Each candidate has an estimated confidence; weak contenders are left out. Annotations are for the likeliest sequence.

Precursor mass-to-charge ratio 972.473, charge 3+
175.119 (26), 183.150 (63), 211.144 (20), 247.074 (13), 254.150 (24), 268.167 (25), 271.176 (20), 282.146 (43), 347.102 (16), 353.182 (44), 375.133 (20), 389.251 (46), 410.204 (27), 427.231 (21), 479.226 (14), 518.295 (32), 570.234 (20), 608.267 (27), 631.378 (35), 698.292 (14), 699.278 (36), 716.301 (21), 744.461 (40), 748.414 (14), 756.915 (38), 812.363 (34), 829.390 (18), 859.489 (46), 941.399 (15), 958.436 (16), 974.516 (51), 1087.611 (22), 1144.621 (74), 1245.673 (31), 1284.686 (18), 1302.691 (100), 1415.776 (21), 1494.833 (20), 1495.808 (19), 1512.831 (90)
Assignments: nothing assigned
Leading candidate: no confident match
Observed mass: 2914.397 Da

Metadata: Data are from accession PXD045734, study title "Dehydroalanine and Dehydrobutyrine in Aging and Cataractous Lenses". The sample derives from Homo sapiens. Experimental condition: material: lens fiber cells; extract: urea-insoluble fraction. Digested with trypsin. Instrument: Q Exactive, HCD.